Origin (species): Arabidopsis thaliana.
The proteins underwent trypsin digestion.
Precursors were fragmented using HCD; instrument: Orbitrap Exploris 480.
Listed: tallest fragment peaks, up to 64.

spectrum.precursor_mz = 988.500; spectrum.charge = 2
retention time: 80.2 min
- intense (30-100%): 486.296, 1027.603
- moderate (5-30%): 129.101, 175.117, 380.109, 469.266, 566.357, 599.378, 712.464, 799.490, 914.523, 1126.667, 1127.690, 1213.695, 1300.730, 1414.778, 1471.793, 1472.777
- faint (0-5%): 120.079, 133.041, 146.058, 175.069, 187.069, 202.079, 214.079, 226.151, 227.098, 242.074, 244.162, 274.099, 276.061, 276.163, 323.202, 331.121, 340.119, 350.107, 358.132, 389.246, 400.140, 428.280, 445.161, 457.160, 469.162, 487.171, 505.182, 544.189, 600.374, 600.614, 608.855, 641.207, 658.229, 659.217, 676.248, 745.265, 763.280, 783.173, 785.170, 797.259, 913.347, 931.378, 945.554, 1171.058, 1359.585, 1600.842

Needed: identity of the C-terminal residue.
The residue is arginine (R).

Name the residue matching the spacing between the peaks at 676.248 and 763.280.
Spacing 87.032 -> serine (S), residue mass 87.032.

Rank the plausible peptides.
- SSGSGEGNSSVLDSIIPLTR	0.99

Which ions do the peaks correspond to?
486.296: y4+, 1027.603: y9+, 799.490: y7+, 599.378: y5+, 914.523: y8+, 1300.730: y12+, 1213.695: y11+, 1471.793: y14+, 1126.667: y10+, 1414.778: y13+, 175.117: y1+, 712.464: y6+, 469.266: y4-NH3+, 187.069: internal-GE, 276.163: y2+, 676.248: b8+, 487.171: b6-H2O+, 763.280: b9+, 544.189: b7-H2O+, 358.132: b5-H2O+, 389.246: y3+, 745.265: b9-H2O+, 658.229: b8-H2O+, 505.182: b6+, 214.079: b3-H2O+, 175.069: b2+, 331.121: internal-GSGE, 659.217: b8-NH3+, 1600.842: y15+, 202.079: internal-NS, 274.099: internal-SGE, 1359.585: b15-H2O+